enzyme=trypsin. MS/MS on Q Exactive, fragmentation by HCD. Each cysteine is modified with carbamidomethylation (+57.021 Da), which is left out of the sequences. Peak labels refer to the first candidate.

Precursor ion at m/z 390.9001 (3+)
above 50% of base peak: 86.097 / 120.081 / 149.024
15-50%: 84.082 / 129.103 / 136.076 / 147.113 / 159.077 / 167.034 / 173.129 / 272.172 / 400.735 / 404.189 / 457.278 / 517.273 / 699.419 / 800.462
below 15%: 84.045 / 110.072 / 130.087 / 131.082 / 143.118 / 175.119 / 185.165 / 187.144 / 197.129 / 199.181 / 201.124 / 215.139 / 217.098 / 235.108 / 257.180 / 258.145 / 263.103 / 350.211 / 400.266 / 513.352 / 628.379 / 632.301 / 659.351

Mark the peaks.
{"y1 +R": 175.119, "y2 +P": 272.172, "y3 +K": 400.266, "y4 +I": 513.352, "y4++": 257.180, "y5 +D": 628.379, "y6 +A": 699.419, "y6++": 350.211, "y7 +T": 800.462, "y7++": 400.735, "y8++ +L": 457.278, "b2 +TG": 159.077, "b3 +V": 258.145, "a2": 131.082, "LT-CO internal": 187.144, "LT-H2O internal": 197.129, "LT internal": 215.139, "imm K-NH3": 84.082, "imm L/I": 86.097}

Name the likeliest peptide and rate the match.
TGVLTADIKPR - near certain

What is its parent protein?
SEH-associated protein 4 (SEA4, P38164), residues 865 to 875.